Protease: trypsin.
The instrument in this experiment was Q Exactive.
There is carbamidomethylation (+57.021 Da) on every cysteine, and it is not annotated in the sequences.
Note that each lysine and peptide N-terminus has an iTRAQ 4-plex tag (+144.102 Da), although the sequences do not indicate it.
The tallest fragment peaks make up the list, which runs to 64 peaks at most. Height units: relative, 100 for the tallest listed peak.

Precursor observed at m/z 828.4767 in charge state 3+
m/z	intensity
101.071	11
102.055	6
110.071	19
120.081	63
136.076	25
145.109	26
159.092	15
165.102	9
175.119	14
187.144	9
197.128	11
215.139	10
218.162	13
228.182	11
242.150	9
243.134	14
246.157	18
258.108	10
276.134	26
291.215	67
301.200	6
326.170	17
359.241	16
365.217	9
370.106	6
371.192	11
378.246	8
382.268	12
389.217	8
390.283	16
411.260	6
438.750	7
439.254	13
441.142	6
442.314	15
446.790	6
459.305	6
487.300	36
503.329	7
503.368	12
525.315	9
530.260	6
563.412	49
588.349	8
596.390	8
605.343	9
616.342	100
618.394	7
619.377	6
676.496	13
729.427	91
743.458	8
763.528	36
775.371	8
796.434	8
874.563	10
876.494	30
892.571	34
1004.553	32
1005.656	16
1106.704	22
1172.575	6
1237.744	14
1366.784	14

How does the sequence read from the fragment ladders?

Precursor record: m/z 828.4767 | charge 3+ | neutral mass 2482.408 Da.

y series, read from the C-terminus, beginning at water plus a proton (19.018):
y1 291.215: +272.197 = K(+144.10)
y2 563.412: +272.197 = K(+144.10)
y3 676.496: +113.084 = L/I
y4 763.528: +87.032 = S
y5 892.571: +129.043 = E
y6 1005.656: +113.085 = L/I
y7 1106.704: +101.048 = T
y8 1237.744: +131.040 = M
y9 1366.784: +129.040 = E
From the end of the y ladder to the whole peptide (MH+): 1116.63 = a gap, left open

For the b series, read from the N-terminus and start from a proton (1.007):
b1 246.157: +245.150 = T with the terminal +144.10
b2 359.241: +113.084 = L/I
b3 487.300: +128.059 = Q
b4 616.342: +129.042 = E
b5 729.427: +113.085 = L/I
b6 876.494: +147.067 = F
b7 1004.553: +128.059 = Q

The complement of y 1366.784 lies 113.09 from b 1004.553: L/I

Record: peptide TLQEIFQIEMTIESIKK, matched; mass 2482.408 Da, calculated. Telling L from I takes more than these masses.

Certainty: 99%
Annotated peaks: 291.22 y1; 563.41 y2; 676.50 y3; 763.53 y4; 382.27 y4²⁺; 892.57 y5; 446.79 y5²⁺; 1005.66 y6; 503.33 y6²⁺; 1106.70 y7; 1237.74 y8; 619.38 y8²⁺; 1366.78 y9; 246.16 b1; 359.24 b2; 487.30 b3; 616.34 b4; 729.43 b5; 876.49 b6; 1004.55 b7; 874.56 y5-H2O; 218.16 a1; 459.31 a3; 588.35 a4; 187.14 internal TI-CO; 197.13 internal TI-H2O; 215.14 internal TI; 242.15 internal LQ; 243.13 internal EI; 258.11 internal QE; 276.13 internal FQ; 371.19 internal LQE; 389.22 internal IFQ; 101.07 Imm-Q; 102.06 Imm-E; 120.08 Imm-F; 145.11 cleaved tag